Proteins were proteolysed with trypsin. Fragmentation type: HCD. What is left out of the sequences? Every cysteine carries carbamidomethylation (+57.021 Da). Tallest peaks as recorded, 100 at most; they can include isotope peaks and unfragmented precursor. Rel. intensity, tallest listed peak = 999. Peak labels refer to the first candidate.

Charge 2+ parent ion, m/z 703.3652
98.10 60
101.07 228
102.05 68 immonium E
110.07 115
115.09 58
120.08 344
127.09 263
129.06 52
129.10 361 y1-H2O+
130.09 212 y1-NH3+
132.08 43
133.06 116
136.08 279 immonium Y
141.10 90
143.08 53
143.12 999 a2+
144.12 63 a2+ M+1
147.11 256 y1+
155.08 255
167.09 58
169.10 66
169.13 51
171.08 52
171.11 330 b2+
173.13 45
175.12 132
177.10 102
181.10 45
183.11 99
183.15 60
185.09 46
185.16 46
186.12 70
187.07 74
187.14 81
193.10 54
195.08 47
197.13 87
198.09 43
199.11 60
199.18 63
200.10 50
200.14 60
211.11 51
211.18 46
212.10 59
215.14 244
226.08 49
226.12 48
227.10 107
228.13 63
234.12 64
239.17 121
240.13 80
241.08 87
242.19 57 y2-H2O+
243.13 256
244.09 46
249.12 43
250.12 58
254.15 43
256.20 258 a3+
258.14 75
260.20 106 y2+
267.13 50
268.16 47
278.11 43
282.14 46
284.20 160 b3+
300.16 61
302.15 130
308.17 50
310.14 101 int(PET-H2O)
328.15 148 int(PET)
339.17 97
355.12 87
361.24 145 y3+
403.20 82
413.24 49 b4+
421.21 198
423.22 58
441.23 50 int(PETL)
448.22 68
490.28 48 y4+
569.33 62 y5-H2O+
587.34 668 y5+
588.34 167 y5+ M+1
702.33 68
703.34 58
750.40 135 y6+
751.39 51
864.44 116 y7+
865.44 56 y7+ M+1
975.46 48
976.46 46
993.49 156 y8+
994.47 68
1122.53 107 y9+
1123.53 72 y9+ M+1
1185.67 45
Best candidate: GLLEENYPETLK
Posterior probability: 0.99
Competing matches: n/a
PTMs: none | Precursor error: +1.6 ppm | Matched intensity: 46% | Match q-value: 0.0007 | Stretches of unproven order: G1-L2